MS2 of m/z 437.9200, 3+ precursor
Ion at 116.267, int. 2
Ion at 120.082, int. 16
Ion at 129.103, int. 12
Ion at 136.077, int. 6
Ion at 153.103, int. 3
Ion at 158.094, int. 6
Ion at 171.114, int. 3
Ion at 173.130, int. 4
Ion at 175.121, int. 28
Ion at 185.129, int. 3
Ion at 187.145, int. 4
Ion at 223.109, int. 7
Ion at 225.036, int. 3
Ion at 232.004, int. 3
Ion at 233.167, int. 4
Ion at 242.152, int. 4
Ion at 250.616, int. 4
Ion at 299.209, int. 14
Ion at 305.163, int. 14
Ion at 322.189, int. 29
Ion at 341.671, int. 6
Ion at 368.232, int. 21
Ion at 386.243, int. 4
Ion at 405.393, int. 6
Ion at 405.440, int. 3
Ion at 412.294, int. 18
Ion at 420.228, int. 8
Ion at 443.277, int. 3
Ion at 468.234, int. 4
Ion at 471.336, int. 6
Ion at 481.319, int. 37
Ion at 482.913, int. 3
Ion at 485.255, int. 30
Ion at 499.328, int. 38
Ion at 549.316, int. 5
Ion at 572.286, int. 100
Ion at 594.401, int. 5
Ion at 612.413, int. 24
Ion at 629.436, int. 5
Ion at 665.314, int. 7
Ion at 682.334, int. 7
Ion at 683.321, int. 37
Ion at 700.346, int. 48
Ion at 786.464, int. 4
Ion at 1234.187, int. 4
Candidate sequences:
  KAVISLQSYFR	90%
Molecular formula: C61H98N16O16; Theoretical neutral mass: 1310.7347 Da; Cleavages seen: 8 of 10; Protein: Abnormal spindle-like microcephaly-associated protein (ASPM, Q8IZT6); Residues: 1753-1763; Protein's organism: Homo sapiens
Peak annotations: 572.286 [y4] | 700.346 [y5] | 499.328 [b5] | 481.319 [b5-H2O] | 683.321 [y5-NH3] | 485.255 [y3] | 322.189 [y2] | 175.121 [y1] | 612.413 [b6] | 412.294 [b4] | 120.082 [immonium F] | 299.209 [b3] | 305.163 [y2-NH3] | 682.334 [y5-H2O] | 158.094 [y1-NH3] | 471.336 [a5] | 136.077 [immonium Y] | 341.671 [y5-H2O^2] | 594.401 [b6-H2O] | 242.152 [int LQ] | 171.114 [int AV]

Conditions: The sample was obtained from Homo sapiens. Digest: trypsin. Fragmentation = HCD.